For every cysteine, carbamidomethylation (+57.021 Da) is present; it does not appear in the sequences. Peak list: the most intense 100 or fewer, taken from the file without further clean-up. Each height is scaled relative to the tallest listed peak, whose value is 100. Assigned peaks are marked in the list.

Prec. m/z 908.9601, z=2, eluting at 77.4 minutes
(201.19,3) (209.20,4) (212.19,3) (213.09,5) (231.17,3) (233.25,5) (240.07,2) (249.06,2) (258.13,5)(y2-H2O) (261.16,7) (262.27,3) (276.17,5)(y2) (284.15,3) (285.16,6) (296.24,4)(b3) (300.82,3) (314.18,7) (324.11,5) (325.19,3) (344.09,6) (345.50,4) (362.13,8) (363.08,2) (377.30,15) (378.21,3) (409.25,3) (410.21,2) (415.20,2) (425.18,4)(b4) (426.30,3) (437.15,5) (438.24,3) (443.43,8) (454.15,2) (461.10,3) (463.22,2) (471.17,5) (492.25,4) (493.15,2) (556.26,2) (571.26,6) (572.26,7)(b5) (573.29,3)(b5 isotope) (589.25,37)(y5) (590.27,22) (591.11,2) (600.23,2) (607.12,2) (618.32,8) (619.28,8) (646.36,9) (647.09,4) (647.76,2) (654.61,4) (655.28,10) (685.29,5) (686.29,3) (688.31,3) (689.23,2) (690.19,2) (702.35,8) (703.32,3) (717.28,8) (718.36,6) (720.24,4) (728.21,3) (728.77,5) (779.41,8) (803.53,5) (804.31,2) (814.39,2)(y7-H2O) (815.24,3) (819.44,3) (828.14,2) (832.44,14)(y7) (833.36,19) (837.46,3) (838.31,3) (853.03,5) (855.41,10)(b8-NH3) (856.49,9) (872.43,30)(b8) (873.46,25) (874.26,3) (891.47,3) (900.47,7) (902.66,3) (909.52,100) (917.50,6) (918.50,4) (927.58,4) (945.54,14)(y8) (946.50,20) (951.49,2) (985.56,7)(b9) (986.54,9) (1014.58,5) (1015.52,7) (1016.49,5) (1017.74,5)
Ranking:
- (-17.03)-QLAEM(+15.99)QATLRSLEAEK: 50%
Precursor neutral mass: 1815.906 Da

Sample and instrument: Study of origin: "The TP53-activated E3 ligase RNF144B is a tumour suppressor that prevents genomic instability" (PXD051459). Species: Mus musculus. The study asks which proteins the TP53 target E3 ubiquitin ligase RNF144B controls during suppression of transformation. Oncogene-expressing (E1A and HRas G12V) mouse embryonic fibroblasts carrying a control shRNA against Renilla luciferase or an shRNA against Rnf144b were compared by label-free steady-state proteomics in three biological replicates each. Sample details: material: oncogene-expressing (E1A, HRas G12V) mouse embryonic fibroblasts; genotype: control shRNA (Renilla); medium: DMEM with 10% FBS. The peptides come from proteins digested with trypsin. The instrument was Orbitrap Eclipse, and the fragmentation method was HCD. Expect fragment mass errors of up to 0.5 m/z.